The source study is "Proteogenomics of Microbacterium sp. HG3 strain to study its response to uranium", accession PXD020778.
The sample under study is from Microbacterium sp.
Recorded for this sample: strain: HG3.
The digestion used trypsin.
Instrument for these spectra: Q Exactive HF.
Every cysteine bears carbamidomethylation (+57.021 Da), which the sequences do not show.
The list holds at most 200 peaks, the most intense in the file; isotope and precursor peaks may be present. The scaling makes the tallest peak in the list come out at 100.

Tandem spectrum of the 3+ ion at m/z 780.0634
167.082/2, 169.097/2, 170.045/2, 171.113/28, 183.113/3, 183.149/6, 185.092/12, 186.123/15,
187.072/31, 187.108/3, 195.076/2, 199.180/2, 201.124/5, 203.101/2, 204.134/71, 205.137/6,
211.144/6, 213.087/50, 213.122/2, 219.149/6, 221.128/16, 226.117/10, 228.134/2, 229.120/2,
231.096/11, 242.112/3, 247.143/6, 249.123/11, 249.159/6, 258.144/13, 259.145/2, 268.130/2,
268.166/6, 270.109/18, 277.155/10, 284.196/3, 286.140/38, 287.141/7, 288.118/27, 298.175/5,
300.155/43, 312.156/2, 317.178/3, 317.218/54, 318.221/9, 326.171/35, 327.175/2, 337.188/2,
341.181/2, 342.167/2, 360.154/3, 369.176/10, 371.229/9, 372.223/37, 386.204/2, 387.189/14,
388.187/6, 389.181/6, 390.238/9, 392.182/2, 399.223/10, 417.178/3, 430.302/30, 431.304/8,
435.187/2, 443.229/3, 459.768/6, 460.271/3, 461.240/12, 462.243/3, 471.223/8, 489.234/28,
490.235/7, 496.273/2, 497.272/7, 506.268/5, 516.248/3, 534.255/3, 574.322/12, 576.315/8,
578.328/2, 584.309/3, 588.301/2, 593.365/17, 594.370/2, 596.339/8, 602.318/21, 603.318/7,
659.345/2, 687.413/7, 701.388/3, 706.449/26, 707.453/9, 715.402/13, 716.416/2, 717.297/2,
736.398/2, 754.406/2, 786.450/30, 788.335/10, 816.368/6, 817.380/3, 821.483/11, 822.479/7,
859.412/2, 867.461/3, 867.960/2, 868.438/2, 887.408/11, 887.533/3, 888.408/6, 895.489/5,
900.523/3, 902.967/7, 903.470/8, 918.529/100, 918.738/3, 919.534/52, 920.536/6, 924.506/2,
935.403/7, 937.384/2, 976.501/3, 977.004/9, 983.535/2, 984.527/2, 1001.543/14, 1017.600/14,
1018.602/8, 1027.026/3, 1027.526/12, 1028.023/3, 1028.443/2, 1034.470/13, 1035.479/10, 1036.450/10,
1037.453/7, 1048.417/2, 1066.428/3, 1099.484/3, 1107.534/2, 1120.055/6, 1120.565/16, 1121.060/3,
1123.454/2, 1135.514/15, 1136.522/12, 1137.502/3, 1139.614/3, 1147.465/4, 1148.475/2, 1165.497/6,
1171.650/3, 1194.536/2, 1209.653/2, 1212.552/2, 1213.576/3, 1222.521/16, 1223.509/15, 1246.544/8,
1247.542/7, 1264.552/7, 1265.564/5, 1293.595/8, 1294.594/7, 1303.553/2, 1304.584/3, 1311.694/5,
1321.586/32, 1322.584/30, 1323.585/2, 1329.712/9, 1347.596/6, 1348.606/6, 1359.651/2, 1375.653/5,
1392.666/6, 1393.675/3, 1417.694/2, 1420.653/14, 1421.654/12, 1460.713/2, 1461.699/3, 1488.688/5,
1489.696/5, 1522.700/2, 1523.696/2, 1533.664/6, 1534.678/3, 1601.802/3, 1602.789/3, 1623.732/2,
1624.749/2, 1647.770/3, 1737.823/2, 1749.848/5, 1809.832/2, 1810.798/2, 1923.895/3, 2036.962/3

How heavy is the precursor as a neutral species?
First m/z − 1.00728, then × 3: 2337.168 Da.

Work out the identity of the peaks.
  204.13 y2 +GK
  317.22 y3 +L
  430.30 y4 +L
  593.37 y5 +Y
  706.45 y6 +L
  821.48 y7 +D
  918.53 y8 +P
  459.77 y8 2+
  1017.60 y9 +V
  902.97 y16 2+
  976.50 y17 2+ +F
  1027.03 y18 2+ +T
  1120.06 y20 2+ +GE
  286.14 b3 +VGE
  387.19 b4 +T
  534.26 b5 +F
  1036.45 b9
  1165.50 b10 +E
  1222.52 b11 +G
  1321.59 b12 +V
  1420.65 b13 +V
  186.12 y2-H2O
  187.11 y2-NH3
  900.52 y8-H2O
  268.13 b3-H2O
  369.18 b4-H2O
  516.25 b5-H2O
  258.14 a3
  1137.50 a10
  1293.60 a12
  1392.67 a13
  270.11 int. GET-H2O
  284.20 int. LLG
  288.12 int. GET
  312.16 int. VPD
  326.17 int. PDL
  390.24 int. LYL
  392.18 int. DLY
  435.19 int. GETF
  489.23 int. PDLY
  602.32 int. PDLYL
  715.40 int. PDLYLL
  205.14 y2 isotope
  259.15 a3 isotope
  287.14 b3 isotope
  318.22 y3 isotope
  327.18 int. PDL isotope
  431.30 y4 isotope
  460.27 y8 2+ isotope
  490.24 int. PDLY isotope
  594.37 y5 isotope
  603.32 int. PDLYL isotope
  707.45 y6 isotope
  903.47 y16 2+ isotope
  919.53 y8 isotope
  920.54 y8 2nd isotope
  1018.60 y9 isotope
  1037.45 b9 isotope
  1294.59 a12 isotope
  1322.58 b12 isotope
  1323.59 b12 2nd isotope
  1393.68 a13 isotope
  1421.65 b13 isotope

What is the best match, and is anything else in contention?
1. VGETFACDREGVVPDLYLLGK, almost certain